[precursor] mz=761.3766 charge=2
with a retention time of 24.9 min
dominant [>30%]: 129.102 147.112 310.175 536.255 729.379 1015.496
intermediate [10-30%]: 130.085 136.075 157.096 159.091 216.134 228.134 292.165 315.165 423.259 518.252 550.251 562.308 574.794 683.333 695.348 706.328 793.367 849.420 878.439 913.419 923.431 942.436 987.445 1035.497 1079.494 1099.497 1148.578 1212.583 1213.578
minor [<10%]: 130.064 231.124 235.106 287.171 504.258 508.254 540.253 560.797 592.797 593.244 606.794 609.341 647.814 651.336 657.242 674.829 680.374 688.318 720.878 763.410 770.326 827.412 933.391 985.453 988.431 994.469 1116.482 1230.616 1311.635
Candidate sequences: {"GVASKHDM(+15.99)AWIYK": "firm, 99%"}
PTMs: oxidation on M8; Elemental formula: C69H104N18O19S; Precursor mass error: -3.9 ppm; Backbone bonds with an ion: 11 of 12; Protein: Cytochrome c, class I (Fjoh_1634, A5FJF1); Taxon: Flavobacterium johnsoniae; Order not shown by the fragments: G1-V2
Ions assigned:
- 129.10: a2
- 130.09: y1-NH3
- 136.08: Y immonium
- 147.11: y1
- 157.10: b2
- 159.09: W immonium
- 216.13: internal SK
- 228.13: b3
- 287.17: a4
- 292.17: y2-H2O
- 310.18: y2
- 315.17: b4
- 423.26: y3
- 508.25: y8-CH4SO++
- 540.25: y8++
- 550.25: b10++
- 562.31: b6-H2O
- 606.79: b11++
- 609.34: y4
- 647.81: y10++
- 651.34: y11-CH4SO++
- 680.37: y5
- 683.33: y11++
- 688.32: b12++
- 695.35: b7
- 729.38: precursor-CH4SO++
- 763.41: y6-CH4SO
- 827.41: y6
- 849.42: b9-CH4SO
- 878.44: y7-CH4SO
- 913.42: b9
- 942.44: y7
- 1015.50: y8-CH4SO
- 1035.50: b10-CH4SO
- 1079.49: y8
- 1099.50: b10
- 1148.58: b11-CH4SO
- 1212.58: b11
- 1213.58: b11 iso1
- 1230.62: y10-CH4SO

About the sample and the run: The sample was obtained from Flavobacterium johnsoniae UW101. Proteins were proteolysed with trypsin. The measurements were made on Orbitrap Fusion Lumos.